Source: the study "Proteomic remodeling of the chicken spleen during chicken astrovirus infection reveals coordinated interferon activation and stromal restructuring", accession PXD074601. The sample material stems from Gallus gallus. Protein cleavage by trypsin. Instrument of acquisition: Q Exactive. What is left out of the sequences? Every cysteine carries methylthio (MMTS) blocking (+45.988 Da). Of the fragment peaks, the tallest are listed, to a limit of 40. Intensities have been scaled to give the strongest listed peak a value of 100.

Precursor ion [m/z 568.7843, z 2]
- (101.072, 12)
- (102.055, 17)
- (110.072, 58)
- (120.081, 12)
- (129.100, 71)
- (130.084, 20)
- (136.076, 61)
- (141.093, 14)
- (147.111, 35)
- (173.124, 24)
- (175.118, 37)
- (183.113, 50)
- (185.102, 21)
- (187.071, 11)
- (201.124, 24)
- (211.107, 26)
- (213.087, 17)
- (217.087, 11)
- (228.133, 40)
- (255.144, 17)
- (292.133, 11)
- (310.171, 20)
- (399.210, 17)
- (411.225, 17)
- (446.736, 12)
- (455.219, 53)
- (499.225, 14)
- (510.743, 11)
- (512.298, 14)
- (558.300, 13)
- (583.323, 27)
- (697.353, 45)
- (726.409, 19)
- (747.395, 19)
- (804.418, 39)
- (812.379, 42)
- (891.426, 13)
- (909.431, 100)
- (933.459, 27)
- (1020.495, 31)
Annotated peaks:
- imm(Q), 101.07
- y1-NH3, 130.08
- imm(Y), 136.08
- y1, 147.11
- b2-NH3, 211.11
- internal PD, 213.09
- b2, 228.13
- y2, 310.17
- y3, 411.23
- y8^2+, 455.22
- y6, 697.35
- y7, 812.38
- y8-H2O, 891.43
- y8, 909.43
Assignment: INPDSAQTYK - 99%
Modified residues: none
Calculated monoisotopic mass: 1135.5510 Da
Mass error: +2.7 ppm
Bond coverage: 6 of 9
Residues the ladder does not order: I1-N2, S5-Q7